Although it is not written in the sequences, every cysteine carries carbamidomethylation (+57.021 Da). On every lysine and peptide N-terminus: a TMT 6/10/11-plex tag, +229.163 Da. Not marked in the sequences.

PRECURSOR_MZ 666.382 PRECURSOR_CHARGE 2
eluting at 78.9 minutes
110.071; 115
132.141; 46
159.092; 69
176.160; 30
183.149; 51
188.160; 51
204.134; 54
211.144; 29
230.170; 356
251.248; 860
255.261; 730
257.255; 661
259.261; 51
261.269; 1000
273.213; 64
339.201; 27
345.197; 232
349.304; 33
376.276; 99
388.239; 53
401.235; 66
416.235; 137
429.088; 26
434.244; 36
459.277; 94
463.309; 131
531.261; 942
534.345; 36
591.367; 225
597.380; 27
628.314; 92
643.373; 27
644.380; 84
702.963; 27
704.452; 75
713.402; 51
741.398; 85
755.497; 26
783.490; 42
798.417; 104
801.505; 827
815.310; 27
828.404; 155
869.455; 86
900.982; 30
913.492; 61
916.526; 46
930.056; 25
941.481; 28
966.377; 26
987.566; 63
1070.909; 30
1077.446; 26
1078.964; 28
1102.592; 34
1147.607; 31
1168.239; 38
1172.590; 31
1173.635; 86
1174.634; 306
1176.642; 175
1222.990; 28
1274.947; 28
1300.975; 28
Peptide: DADPIGASK
Confidence: 0.99
Mods: only the fixed ones
Calculated mass: 1330.7498 Da
Share of listed intensity explained: 40%
Backbone bonds with an ion: 8 of 8
Protein match: Coatomer subunit beta (MGAL_10B014351, A0A8B6F1F4)
Location: 722-730
Species: Mytilus galloprovincialis
Precursor neutral mass: 1330.749 Da
Ion assignments: 230.170 tag ion, 339.201 internal PIGA, 345.197 b1, 376.276 y1, 388.239 a2, 416.235 b2, 463.309 y2, 531.261 b3, 534.345 y3, 591.367 y4, 628.314 b4, 704.452 y5, 713.402 a5, 741.398 b5, 783.490 y6-H2O, 798.417 b6, 801.505 y6, 869.455 b7, 916.526 y7, 987.566 y8

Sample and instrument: Taxonomy: Mytilus galloprovincialis. Sample details: run type: fraction series; material: gills; mixed conditions: control, solvent control (acetone) and TDCPP 10 µg/L at 7 and 28 days; extract: high pH reversed-phase peptide fraction; fraction: fraction 3. Enzyme: trypsin. What were the spectra measured on? LTQ Orbitrap Elite.